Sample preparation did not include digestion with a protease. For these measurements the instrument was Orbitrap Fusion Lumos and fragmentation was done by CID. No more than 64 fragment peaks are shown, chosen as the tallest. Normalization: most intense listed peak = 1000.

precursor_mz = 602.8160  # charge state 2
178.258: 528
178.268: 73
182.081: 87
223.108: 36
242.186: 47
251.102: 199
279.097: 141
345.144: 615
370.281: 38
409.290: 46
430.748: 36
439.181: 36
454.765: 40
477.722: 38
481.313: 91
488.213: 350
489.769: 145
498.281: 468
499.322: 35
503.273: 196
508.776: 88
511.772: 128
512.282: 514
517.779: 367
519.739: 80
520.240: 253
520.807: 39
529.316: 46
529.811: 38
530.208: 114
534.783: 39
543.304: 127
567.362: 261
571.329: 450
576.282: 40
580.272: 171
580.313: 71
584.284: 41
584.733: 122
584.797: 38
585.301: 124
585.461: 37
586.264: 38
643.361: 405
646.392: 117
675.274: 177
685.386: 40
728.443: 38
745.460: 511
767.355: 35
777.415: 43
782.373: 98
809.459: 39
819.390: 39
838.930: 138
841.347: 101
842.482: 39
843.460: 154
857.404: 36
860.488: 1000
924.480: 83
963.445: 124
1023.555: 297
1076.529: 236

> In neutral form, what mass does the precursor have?
1203.617 Da. Working: subtract the proton mass 1.00728 from the m/z, then multiply by 2.

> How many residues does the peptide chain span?
It has 9 residues.

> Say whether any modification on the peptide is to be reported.
None.

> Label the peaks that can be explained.
182.081 → y1 +Y
345.144 → y2 +Y
963.445 → y7
1076.529 → y8 +L
242.186 → b2 +KL
370.281 → b3 +K
499.322 → b4 +E
646.392 → b5 +F
745.460 → b6 +V
860.488 → b7 +D
430.748 → b7++
1023.555 → b8 +Y
512.282 → b8++
481.313 → b4-H2O
842.482 → b7-H2O
843.460 → b7-NH3
503.273 → b8-H2O++
251.102 → int. DY-CO
279.097 → int. DY

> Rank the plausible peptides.
KLKEFVDYY
P(correct): 99%
Other contenders: none found